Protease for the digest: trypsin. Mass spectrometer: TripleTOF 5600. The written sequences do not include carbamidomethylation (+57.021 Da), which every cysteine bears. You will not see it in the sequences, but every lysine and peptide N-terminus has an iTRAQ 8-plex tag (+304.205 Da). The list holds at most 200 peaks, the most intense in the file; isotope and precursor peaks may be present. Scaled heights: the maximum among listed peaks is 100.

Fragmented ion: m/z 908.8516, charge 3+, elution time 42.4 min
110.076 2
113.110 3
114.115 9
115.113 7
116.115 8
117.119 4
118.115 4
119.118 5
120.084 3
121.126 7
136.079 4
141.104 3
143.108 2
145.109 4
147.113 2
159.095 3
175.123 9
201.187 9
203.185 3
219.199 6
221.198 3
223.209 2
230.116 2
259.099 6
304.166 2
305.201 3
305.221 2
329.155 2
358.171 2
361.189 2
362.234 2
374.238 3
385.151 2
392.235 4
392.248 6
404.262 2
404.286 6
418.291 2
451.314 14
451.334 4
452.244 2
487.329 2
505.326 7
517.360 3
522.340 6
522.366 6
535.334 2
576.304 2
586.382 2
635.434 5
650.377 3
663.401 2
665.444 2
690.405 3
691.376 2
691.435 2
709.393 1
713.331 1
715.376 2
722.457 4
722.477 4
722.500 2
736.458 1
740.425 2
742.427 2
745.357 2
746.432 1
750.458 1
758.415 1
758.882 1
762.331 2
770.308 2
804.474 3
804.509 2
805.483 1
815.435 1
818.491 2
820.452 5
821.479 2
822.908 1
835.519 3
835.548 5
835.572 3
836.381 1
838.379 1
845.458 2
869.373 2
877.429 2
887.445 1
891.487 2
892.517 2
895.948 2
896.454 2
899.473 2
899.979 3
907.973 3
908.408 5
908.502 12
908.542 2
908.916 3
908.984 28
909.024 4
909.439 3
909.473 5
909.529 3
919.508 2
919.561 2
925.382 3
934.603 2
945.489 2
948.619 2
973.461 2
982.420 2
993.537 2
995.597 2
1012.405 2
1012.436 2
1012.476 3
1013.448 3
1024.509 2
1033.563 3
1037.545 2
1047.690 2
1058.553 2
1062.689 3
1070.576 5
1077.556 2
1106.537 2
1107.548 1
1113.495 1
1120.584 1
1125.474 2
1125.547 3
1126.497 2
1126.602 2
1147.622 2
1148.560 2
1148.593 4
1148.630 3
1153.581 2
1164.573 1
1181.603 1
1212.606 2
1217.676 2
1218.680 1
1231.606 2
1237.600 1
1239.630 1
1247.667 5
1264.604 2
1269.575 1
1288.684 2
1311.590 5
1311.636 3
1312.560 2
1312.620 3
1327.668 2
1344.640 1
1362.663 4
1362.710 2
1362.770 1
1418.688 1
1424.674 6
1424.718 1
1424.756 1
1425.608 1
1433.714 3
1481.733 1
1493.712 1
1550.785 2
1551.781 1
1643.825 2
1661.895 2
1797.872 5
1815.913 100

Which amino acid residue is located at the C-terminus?
K, that is, lysine.

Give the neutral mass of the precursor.
The expression (m/z − 1.00728) × 3 evaluates to 2723.533 Da.

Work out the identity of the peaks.
451.314 -> y1 | 522.366 -> y2 | 635.434 -> y3 | 722.477 -> y4 | 835.548 -> y5 | 934.603 -> y6 | 1062.689 -> y7 | 404.286 -> b1 | 517.360 -> b2 | 691.435 -> b4 | 820.452 -> b5 | 1033.563 -> b7 | 1148.593 -> b8 | 1247.667 -> b9 | 1362.710 -> b10 | 1433.714 -> b11 | 505.326 -> y2-NH3 | 586.382 -> b3-H2O | 113.110 -> tag reporter | 114.115 -> tag reporter | 115.113 -> tag reporter | 116.115 -> tag reporter | 117.119 -> tag reporter | 118.115 -> tag reporter | 119.118 -> tag reporter

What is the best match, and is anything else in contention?
- VLSSEVNDVDATQQVLSLAK 99%

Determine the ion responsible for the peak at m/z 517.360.
The ion observed at m/z 517.360 is b2. It represents the first 2 residues (VL), charge 1+.

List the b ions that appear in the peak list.
b1, b2, b4, b5, b7, b8, b9, b10 and b11.

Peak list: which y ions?
y1, y2, y3, y4, y5, y6 and y7.

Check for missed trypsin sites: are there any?
Missed cleavages: none.